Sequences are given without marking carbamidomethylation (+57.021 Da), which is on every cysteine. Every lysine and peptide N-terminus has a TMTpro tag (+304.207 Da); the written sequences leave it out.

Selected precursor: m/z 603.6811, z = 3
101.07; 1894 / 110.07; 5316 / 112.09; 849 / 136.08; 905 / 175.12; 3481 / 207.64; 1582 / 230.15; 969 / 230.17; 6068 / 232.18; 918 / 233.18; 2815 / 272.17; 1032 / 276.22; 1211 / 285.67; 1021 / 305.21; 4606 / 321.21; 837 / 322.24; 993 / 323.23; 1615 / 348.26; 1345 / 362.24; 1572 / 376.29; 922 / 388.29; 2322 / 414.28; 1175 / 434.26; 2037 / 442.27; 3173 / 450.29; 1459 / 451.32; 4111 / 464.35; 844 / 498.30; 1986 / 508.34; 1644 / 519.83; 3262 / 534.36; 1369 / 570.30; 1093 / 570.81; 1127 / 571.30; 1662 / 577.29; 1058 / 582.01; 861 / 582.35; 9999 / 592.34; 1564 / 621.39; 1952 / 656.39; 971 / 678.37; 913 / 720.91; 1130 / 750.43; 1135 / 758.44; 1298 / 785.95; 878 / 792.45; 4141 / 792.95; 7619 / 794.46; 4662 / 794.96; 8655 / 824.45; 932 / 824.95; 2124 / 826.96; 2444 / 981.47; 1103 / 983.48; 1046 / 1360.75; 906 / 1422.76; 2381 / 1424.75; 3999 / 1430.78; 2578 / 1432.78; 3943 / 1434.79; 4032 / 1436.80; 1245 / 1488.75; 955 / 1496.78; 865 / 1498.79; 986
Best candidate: EKEESM[Oxidation]K (confidence 0.55)
Observed mass: 1808.021 Da
Identified fragments: {"y1": 451.32, "b1": 434.26, "b3²⁺": 498.30, "y2-CH4SO": 534.36, "y3-CH4SO": 621.39, "y4-CH4SO": 750.43, "precursor-CH4SO³⁺": 582.35, "cleaved tag": 305.21}

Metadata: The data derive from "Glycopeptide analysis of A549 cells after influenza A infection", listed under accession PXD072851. Sample details: organism: Homo sapiens; influenza A virus; strain: A549; material: cells; fraction: F14. Protein digestion was performed with trypsin. Spectra were acquired by HCD fragmentation.